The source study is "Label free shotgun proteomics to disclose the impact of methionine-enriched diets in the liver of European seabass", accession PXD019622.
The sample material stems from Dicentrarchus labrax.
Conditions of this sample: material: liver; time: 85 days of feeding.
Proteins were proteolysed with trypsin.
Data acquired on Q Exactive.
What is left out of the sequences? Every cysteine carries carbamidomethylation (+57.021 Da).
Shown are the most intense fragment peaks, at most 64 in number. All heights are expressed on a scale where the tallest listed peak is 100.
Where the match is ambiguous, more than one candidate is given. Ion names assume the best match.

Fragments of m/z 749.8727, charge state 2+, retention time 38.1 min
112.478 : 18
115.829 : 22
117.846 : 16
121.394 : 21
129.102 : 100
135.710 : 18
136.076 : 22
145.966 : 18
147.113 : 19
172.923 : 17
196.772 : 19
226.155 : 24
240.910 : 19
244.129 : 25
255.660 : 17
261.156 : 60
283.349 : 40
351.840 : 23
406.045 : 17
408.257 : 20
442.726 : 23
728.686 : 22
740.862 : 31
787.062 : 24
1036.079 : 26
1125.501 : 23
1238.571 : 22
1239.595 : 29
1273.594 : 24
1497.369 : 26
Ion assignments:
147.113,y(1)
261.156,y(2)
1273.594,y(11)
226.155,b(2)
1125.501,b(10)
129.102,y(1)-H2O
244.129,y(2)-NH3
740.862,precursor-H2O++
136.076,Y immonium
Candidate peptides: {"KPGSTVYTCMLNK": 0.90}
Elemental formula: C64H107N17O20S2
Calculated mass: 1497.7320 Da
Share of listed intensity explained: 42%
Bonds covered: 4 of 12
Species: Dicentrarchus labrax
Residues the ladder does not order: K1-P2, G3-M10